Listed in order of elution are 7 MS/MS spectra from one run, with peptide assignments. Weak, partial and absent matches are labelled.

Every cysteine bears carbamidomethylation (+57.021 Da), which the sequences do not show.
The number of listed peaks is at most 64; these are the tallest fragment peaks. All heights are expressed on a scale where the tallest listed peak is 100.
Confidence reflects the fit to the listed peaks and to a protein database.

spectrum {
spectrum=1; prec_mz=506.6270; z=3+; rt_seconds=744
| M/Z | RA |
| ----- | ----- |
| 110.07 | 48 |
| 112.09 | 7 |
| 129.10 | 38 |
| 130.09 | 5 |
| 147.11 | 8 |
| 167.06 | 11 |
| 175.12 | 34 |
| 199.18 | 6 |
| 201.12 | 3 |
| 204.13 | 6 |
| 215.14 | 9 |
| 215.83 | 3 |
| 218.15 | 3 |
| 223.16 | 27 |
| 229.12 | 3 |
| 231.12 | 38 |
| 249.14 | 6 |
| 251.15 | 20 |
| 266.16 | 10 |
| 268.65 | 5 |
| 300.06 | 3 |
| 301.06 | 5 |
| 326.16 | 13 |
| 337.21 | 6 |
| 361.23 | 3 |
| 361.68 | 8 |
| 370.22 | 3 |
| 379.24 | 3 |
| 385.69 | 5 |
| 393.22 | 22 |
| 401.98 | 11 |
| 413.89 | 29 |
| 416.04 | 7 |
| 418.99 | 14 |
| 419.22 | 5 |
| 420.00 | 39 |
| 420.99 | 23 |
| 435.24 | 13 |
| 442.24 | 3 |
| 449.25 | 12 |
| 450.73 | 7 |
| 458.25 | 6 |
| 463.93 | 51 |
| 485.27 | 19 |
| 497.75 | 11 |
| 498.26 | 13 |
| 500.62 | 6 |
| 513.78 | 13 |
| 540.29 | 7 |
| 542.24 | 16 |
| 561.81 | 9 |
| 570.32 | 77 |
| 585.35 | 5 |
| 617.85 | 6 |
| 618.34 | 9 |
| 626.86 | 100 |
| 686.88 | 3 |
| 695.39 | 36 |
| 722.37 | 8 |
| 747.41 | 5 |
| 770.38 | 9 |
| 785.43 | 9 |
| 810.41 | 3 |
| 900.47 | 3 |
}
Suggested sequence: KHIIESAHASLRR (0.99)
Elemental formula: C65H112N24O18; Calculated mass: 1516.8586 Da; Precursor mass error: +0.3 ppm; Precursor neutral mass: 1516.859 Da
Fragment ions: 175.12 y1 | 370.22 y6 2+ | 449.25 y8 2+ | 513.78 y9 2+ | 570.32 y10 2+ | 626.86 y11 2+ | 695.39 y12 2+ | 463.93 y12 3+ | 266.16 b2 | 379.24 b3 | 585.35 y5-NH3 | 617.85 y11-H2O 2+ | 618.34 y11-NH3 2+ | 686.88 y12-NH3 2+ | 249.14 b2-NH3 | 361.23 b3-H2O | 500.62 p-H2O 3+ | 201.12 int. SL | 223.16 int. HI-CO | 251.15 int. HI | 110.07 immonium H | 112.09 immonium R-NH3

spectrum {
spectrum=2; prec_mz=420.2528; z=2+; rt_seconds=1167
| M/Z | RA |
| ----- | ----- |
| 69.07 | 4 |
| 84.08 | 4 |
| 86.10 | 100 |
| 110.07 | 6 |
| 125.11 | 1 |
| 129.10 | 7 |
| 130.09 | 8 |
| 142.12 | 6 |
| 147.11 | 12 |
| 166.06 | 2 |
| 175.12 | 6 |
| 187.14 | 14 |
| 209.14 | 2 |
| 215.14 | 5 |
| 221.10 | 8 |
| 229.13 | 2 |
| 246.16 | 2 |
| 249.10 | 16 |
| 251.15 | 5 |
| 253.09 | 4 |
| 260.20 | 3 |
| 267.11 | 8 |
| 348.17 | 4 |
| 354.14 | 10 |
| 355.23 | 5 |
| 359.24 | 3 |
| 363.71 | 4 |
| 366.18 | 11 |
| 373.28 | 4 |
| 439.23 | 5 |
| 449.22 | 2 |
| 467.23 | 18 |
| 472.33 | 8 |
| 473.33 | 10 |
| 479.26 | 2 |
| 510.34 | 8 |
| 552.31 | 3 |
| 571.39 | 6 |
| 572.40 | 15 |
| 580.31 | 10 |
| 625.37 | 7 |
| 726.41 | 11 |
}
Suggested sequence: ITDHLIK (0.99)
Elemental formula: C38H66N10O11; Calculated mass: 838.4913 Da; Precursor mass error: -0.2 ppm; Precursor neutral mass: 838.491 Da
Fragment ions: 147.11 y1 | 260.20 y2 | 373.28 y3 | 510.34 y4 | 625.37 y5 | 726.41 y6 | 363.71 y6 2+ | 215.14 b2 | 467.23 b4 | 580.31 b5 | 129.10 y1-H2O | 130.09 y1-NH3 | 449.22 b4-H2O | 187.14 a2 | 439.23 a4 | 552.31 a5 | 251.15 int. HL | 253.09 int. DH | 354.14 int. TDH | 84.08 immonium K-NH3 | 86.10 immonium L/I | 110.07 immonium H
Probably co-isolated: EHVLLAR [z=2] - 175.12 y1 | 246.16 y2 | 267.11 b2 | 359.24 y3 | 366.18 b3 | 472.33 y4 | 479.26 b4 | 571.39 y5

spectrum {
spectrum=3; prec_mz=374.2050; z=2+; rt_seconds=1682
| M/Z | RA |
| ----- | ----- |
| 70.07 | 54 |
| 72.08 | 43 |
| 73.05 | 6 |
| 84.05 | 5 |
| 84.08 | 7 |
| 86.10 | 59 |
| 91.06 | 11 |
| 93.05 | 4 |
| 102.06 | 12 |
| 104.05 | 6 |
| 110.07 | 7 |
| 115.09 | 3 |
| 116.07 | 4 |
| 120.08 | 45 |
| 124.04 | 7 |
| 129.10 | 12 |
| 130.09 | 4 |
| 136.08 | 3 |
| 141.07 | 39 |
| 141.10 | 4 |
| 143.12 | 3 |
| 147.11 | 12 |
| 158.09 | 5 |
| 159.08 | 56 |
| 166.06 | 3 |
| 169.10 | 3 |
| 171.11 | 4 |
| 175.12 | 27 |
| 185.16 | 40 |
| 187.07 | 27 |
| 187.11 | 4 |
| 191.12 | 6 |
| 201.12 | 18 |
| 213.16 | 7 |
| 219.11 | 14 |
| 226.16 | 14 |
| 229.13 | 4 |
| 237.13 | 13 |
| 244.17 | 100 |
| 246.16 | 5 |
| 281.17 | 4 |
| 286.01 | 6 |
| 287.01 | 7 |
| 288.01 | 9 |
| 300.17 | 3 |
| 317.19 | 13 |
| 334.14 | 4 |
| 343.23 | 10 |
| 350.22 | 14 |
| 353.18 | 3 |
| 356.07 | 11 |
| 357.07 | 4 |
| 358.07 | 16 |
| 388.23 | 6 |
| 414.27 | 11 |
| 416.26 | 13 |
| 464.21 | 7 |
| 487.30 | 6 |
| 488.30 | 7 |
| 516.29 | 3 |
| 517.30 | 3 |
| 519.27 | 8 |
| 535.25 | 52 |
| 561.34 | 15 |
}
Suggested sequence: GEFAVPK (0.99)
Elemental formula: C35H54N8O10; Calculated mass: 746.3963 Da; Precursor mass error: -1.1 ppm; Precursor neutral mass: 746.395 Da
Fragment ions: 147.11 y1 | 244.17 y2 | 343.23 y3 | 414.27 y4 | 561.34 y5 | 281.17 y5 2+ | 187.07 b2 | 334.14 b3 | 129.10 y1-H2O | 130.09 y1-NH3 | 226.16 y2-H2O | 159.08 a2 | 143.12 int. AV-CO | 171.11 int. AV | 191.12 int. FA-CO | 219.11 int. FA | 70.07 immonium P | 72.08 immonium V | 84.05 immonium E-H2O | 84.08 immonium K-NH3 | 102.06 immonium E | 120.08 immonium F
Probably co-isolated: VHLPSPAVAAR [z=3] - 175.12 y1 | 237.13 b2 | 246.16 y2 | 317.19 y3 | 350.22 b3 | 416.26 y4 | 487.30 y5

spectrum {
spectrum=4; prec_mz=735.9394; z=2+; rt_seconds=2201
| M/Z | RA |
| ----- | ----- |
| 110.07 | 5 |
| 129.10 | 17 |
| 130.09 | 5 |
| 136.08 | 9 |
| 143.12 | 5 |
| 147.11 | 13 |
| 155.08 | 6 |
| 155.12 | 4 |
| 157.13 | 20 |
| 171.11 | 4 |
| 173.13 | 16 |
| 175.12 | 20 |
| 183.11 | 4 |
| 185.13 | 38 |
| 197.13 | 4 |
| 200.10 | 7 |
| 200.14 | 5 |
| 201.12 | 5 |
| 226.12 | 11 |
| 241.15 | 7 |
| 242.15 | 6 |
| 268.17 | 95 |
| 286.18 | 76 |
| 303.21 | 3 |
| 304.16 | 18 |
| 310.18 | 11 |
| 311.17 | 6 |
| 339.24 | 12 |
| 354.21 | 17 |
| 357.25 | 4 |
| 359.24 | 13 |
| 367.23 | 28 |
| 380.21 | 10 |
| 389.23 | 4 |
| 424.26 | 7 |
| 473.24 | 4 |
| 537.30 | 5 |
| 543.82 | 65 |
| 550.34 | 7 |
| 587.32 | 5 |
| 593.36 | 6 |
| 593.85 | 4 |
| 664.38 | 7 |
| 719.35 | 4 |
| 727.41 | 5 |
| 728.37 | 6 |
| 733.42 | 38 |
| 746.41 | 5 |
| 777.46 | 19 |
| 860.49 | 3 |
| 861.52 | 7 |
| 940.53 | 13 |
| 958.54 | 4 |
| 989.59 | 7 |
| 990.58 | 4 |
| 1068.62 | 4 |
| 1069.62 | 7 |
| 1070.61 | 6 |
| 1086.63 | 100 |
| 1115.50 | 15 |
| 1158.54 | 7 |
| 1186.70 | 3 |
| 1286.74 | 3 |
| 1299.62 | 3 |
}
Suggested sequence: ALTVPGAKPVNLYK (0.99)
Elemental formula: C69H115N17O18; Calculated mass: 1469.8606 Da; Precursor mass error: +2.5 ppm; Precursor neutral mass: 1469.864 Da
Fragment ions: 147.11 y1 | 310.18 y2 | 537.30 y4 | 733.42 y6 | 861.52 y7 | 989.59 y9 | 1086.63 y10 | 543.82 y10 2+ | 1286.74 y12 | 185.13 b2 | 286.18 b3 | 129.10 y1-H2O | 130.09 y1-NH3 | 268.17 b3-H2O | 367.23 b4-H2O | 157.13 a2 | 155.08 int. PG | 173.13 int. TV-CO | 183.11 int. TV-H2O | 197.13 int. VP | 200.14 int. AK | 201.12 int. TV | 226.12 int. PGA | 311.17 int. PVN | 354.21 int. PGAK | 424.26 int. PVNL | 550.34 int. PGAKPV | 587.32 int. PVNLY | 136.08 immonium Y

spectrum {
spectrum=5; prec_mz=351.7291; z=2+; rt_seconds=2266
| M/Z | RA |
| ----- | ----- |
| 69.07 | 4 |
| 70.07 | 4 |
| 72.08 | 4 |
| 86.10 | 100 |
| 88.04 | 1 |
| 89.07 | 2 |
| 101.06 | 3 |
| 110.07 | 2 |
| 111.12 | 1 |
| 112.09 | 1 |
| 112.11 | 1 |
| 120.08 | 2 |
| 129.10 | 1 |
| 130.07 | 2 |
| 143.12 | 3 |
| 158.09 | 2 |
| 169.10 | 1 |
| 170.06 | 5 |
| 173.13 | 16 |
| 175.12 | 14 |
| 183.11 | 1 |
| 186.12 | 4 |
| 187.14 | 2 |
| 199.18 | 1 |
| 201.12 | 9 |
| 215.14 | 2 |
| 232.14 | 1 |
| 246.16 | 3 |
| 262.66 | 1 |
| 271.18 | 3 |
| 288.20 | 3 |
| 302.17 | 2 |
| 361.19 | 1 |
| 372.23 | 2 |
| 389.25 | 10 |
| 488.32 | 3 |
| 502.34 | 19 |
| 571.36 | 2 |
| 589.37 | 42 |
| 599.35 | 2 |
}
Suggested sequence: SLLKGGK (0.80); other (0.20)
Precursor neutral mass: 701.444 Da
Fragment ions: 389.25 y4 | 502.34 y5 | 201.12 b2 | 129.10 y1-H2O | 186.12 y2-H2O | 372.23 y4-NH3 | 183.11 b2-H2O | 173.13 a2 | 86.10 immonium L/I

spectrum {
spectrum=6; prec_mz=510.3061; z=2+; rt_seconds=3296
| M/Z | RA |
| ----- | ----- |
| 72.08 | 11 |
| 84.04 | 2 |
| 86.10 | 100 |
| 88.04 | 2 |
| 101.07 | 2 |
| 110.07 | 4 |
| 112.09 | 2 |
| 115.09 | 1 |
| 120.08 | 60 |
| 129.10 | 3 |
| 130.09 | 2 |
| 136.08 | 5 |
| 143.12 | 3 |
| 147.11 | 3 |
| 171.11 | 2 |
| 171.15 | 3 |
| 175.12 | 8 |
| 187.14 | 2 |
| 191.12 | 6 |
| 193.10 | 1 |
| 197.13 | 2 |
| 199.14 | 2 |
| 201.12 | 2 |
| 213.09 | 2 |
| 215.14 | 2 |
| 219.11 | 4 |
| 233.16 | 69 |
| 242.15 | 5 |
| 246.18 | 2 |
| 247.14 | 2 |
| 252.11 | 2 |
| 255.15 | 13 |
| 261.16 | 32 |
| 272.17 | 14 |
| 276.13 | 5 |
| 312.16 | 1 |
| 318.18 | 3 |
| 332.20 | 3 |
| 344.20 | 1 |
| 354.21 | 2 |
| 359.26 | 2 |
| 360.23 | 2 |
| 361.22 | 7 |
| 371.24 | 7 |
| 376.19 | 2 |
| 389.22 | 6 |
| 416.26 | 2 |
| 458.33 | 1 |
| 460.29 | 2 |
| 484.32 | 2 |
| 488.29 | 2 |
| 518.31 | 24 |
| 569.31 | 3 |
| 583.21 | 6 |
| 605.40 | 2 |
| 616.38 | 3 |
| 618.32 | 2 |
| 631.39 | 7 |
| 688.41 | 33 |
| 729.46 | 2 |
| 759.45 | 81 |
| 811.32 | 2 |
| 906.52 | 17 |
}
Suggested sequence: IFAGLFVPR (0.99)
Elemental formula: C51H78N12O10; Calculated mass: 1018.5964 Da; Precursor mass error: +1.2 ppm; Precursor neutral mass: 1018.598 Da
Fragment ions: 175.12 y1 | 272.17 y2 | 371.24 y3 | 518.31 y4 | 631.39 y5 | 688.41 y6 | 759.45 y7 | 906.52 y8 | 261.16 b2 | 332.20 b3 | 389.22 b4 | 255.15 y2-NH3 | 354.21 y3-NH3 | 233.16 a2 | 361.22 a4 | 143.12 int. GL-CO | 171.11 int. GL | 191.12 int. FA-CO | 197.13 int. VP | 219.11 int. FA | 242.15 int. AGL | 247.14 int. FV | 276.13 int. FAG | 318.18 int. GLF | 344.20 int. FVP | 360.23 int. LFV | 72.08 immonium V | 86.10 immonium L/I | 112.09 immonium R-NH3 | 120.08 immonium F

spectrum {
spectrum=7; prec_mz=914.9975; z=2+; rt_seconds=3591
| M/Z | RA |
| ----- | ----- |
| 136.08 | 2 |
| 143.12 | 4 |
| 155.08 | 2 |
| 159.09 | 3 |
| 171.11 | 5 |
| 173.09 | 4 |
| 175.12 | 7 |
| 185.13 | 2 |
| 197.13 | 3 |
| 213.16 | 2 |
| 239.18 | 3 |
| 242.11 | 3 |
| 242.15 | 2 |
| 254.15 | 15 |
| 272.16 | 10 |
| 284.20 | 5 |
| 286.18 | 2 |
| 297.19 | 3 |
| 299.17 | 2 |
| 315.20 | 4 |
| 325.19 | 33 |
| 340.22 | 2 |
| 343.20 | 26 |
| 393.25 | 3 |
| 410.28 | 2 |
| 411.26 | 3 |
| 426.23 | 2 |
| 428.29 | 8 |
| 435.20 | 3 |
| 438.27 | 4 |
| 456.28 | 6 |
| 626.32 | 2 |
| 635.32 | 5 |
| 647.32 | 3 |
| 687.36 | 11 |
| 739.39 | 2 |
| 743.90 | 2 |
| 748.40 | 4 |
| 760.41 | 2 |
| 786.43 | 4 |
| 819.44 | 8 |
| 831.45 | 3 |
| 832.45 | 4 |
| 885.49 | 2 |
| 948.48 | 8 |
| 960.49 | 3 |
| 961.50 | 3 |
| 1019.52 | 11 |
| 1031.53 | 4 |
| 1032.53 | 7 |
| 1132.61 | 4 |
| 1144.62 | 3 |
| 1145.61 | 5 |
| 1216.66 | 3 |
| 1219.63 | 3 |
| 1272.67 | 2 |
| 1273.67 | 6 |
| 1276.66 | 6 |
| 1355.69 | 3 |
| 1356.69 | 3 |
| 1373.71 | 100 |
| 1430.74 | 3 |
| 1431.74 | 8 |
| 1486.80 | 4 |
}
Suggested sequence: GITALPGSLAEAITVMER (0.99)
Elemental formula: C79H137N21O26S; Calculated mass: 1827.9764 Da; Precursor mass error: +2.2 ppm; Precursor neutral mass: 1827.980 Da
Fragment ions: 175.12 y1 | 435.20 y3 | 635.32 y5 | 748.40 y6 | 819.44 y7 | 948.48 y8 | 1019.52 y9 | 1132.61 y10 | 1219.63 y11 | 1276.66 y12 | 1373.71 y13 | 687.36 y13 2+ | 1486.80 y14 | 743.90 y14 2+ | 171.11 b2 | 272.16 b3 | 343.20 b4 | 456.28 b5 | 1355.69 y13-H2O | 1356.69 y13-NH3 | 254.15 b3-H2O | 325.19 b4-H2O | 438.27 b5-H2O | 143.12 a2 | 315.20 a4 | 428.29 a5 | 155.08 int. PG | 173.09 int. TA | 185.13 int. AL | 242.11 int. PGS | 286.18 int. ITA | 426.23 int. PGSLA

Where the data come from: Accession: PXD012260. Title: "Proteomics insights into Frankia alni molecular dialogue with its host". In terms of species, the sample is from Frankia alni ACN14a. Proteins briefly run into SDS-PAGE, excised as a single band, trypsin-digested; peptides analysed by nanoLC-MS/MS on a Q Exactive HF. Recorded for this sample: strain: ACN14a. The proteins had been digested by trypsin.